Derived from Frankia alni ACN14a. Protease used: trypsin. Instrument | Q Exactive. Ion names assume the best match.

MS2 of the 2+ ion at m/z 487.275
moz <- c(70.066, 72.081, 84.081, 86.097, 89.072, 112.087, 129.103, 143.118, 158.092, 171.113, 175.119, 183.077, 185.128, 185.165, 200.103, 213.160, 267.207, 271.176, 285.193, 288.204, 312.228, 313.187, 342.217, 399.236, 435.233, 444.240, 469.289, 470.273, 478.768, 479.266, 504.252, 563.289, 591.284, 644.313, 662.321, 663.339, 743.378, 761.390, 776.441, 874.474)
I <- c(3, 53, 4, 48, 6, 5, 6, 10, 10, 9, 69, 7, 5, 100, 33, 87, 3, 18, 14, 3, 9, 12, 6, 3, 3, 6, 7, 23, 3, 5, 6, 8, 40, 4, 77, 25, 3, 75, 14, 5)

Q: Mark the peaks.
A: y1 +R (175.119), y4 +TNN (504.252), y5 +S (591.284), y6 +A (662.321), y7 +V (761.390), y8 +L (874.474), b2 +VL (213.160), b3 +V (312.228), y1-NH3 (158.092), y6-H2O (644.313), y7-H2O (743.378), a2 (185.165), VA-CO internal (143.118), VA internal (171.113), imm(V) (72.081), imm(L/I) (86.097), imm(R-NH3) (112.087)

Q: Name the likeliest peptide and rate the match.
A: VLVASTNNR, probability 0.99